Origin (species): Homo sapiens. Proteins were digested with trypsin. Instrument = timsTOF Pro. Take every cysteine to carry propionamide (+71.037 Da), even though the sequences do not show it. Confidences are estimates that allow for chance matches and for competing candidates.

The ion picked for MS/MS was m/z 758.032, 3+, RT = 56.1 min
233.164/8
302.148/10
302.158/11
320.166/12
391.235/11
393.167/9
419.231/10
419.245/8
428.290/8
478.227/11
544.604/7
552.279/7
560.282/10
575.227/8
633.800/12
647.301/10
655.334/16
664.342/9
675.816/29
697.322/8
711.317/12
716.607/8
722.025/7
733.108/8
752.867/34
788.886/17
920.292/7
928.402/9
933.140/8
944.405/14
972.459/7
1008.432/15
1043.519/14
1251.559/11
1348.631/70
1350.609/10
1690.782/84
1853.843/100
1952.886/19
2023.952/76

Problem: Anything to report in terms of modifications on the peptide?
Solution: No, none to report.

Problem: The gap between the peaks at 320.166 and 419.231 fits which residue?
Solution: Measured gap 99.065 versus residue mass 99.068: a match to valine (V).

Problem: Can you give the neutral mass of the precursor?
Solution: 2271.074 Da [(m/z − 1.00728) × 3].

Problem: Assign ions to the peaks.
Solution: {"b3-H2O": 302.148, "b3": 320.166, "a4": 391.235, "b4": 419.231, "y5": 655.334, "b6": 697.322, "y13++": 752.867, "y7": 944.405, "y10": 1251.559, "y11": 1348.631, "y15": 1690.782, "y16": 1853.843, "y18": 2023.952}

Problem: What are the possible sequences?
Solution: {"FTAVYDAGVPGHLCDGQWHK": "99%"}

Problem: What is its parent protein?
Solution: Laminin subunit alpha-2 (LAMA2, P24043), residues 3008 to 3027.